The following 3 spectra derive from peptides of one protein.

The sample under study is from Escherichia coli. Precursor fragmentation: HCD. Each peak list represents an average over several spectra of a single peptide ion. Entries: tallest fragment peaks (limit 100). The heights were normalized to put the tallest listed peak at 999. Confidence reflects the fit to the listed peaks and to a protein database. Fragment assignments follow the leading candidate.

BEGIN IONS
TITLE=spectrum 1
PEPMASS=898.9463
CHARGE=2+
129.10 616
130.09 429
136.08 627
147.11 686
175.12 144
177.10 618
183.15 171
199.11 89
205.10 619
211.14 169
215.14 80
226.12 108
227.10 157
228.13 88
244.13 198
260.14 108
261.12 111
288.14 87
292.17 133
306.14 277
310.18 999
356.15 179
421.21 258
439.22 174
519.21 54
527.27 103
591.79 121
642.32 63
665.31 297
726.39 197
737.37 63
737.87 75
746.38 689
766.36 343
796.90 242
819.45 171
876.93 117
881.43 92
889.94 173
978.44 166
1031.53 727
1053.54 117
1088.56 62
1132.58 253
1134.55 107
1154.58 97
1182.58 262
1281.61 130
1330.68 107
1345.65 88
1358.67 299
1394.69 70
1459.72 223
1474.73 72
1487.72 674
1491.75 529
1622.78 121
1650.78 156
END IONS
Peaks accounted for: 129.10 y1-H2O; 130.09 y1-NH3; 136.08 imm(Y); 147.11 y1; 177.10 a2; 183.15 internal-PL-CO; 199.11 internal-TP; 205.10 b2; 211.14 internal-PL; 227.10 internal-PE; 288.14 b3-H2O; 292.17 y2-H2O; 306.14 b3; 310.18 y2; 356.15 internal-PEE; 421.21 y3-H2O; 439.22 y3; 519.21 internal-PEEY; 665.31 y5; 726.39 internal-PLFRPD; 737.37 y12-H2O^2; 737.87 y12-NH3^2; 746.38 y12^2; 766.36 y6; 796.90 y13^2; 819.45 b7; 889.94 prec-H2O^2; 978.44 y8; 1031.53 b9; 1132.58 b10; 1134.55 y9; 1281.61 y10; 1330.68 a12; 1358.67 b12; 1394.69 y11; 1459.72 a13; 1474.73 y12-NH3; 1487.72 b13; 1491.75 y12; 1622.78 a14; 1650.78 b14
Potential peptides:
1. GFTPLFRPDTPEEYK (prob. 99%)

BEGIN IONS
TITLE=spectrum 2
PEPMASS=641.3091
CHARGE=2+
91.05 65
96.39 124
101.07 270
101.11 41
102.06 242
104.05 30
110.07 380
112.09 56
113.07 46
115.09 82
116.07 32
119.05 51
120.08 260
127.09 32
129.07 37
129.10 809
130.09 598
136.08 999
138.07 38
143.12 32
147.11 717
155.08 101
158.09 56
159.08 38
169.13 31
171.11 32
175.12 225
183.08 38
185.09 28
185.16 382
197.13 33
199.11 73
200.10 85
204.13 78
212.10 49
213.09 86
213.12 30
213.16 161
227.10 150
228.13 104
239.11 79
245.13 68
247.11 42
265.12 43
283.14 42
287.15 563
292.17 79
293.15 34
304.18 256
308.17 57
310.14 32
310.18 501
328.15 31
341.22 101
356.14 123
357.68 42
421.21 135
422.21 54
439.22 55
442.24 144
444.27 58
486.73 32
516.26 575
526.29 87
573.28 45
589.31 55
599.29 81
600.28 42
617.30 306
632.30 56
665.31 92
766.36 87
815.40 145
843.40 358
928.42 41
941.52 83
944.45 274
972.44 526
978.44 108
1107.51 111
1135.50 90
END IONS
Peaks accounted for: 101.11 imm(K); 102.06 imm(E); 112.09 imm(R-NH3); 120.08 imm(F); 129.10 y1-H2O; 130.09 y1-NH3; 136.08 imm(Y); 147.11 y1; 171.11 internal-TP-CO; 185.09 internal-PD-CO; 199.11 internal-TP; 213.09 internal-PD; 227.10 internal-PE; 287.15 b2-NH3; 292.17 y2-H2O; 293.15 y2-NH3; 304.18 b2; 310.14 internal-TPE-H2O; 310.18 y2; 328.15 internal-TPE; 356.14 internal-PEE; 357.68 b6^2; 421.21 y3-H2O; 422.21 b7^2; 439.22 y3; 486.73 b8^2; 516.26 b4; 589.31 a5; 599.29 b5-H2O; 600.28 b5-NH3; 617.30 b5; 632.30 prec-H2O^2; 665.31 y5; 766.36 y6; 815.40 a7; 843.40 b7; 944.45 a8; 972.44 b8; 978.44 y8; 1107.51 a9; 1135.50 b9
Potential peptides:
1. FRPDTPEEYK (prob. 99%)

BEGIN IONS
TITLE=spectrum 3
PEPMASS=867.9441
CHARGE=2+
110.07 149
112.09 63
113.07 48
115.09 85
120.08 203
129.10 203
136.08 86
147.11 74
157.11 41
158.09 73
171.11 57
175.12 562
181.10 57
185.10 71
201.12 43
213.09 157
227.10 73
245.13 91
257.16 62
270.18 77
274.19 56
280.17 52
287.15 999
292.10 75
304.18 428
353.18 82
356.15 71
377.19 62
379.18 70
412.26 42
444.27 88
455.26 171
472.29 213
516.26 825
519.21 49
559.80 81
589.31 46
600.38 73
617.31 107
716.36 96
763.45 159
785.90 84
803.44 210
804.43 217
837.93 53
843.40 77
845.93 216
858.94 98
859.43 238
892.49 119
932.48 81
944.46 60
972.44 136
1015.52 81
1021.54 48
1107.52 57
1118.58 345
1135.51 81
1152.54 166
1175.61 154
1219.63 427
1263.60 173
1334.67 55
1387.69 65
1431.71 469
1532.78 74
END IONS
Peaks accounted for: 112.09 imm(R-NH3); 120.08 imm(F); 136.08 imm(Y); 157.11 y1-H2O; 158.09 y1-NH3; 175.12 y1; 201.12 internal-TV; 213.09 internal-PD; 227.10 internal-PE; 257.16 y2-NH3; 274.19 y2; 287.15 b2-NH3; 304.18 b2; 356.15 internal-PEE; 455.26 y4-NH3; 472.29 y4; 516.26 b4; 519.21 internal-PEEY; 559.80 y9^2; 589.31 a5; 600.38 y5; 617.31 b5; 716.36 y12^2; 763.45 y6; 785.90 y13-NH3^2; 843.40 b7; 858.94 prec-H2O^2; 859.43 prec-NH3^2; 892.49 y7; 944.46 a8; 972.44 b8; 1021.54 y8; 1107.52 a9; 1118.58 y9; 1135.51 b9; 1219.63 y10; 1263.60 b10; 1334.67 y11; 1431.71 y12
Potential peptides:
1. FRPDTPEEYKPTVR (prob. 99%)

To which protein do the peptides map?
Glutathione S-transferase GstA (gstA, P0A9D2).

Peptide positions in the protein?
GFTPLFRPDTPEEYK (108-122), FRPDTPEEYK (113-122), FRPDTPEEYKPTVR (113-126).

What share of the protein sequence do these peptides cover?
A total of 19 of 201 residues (9%).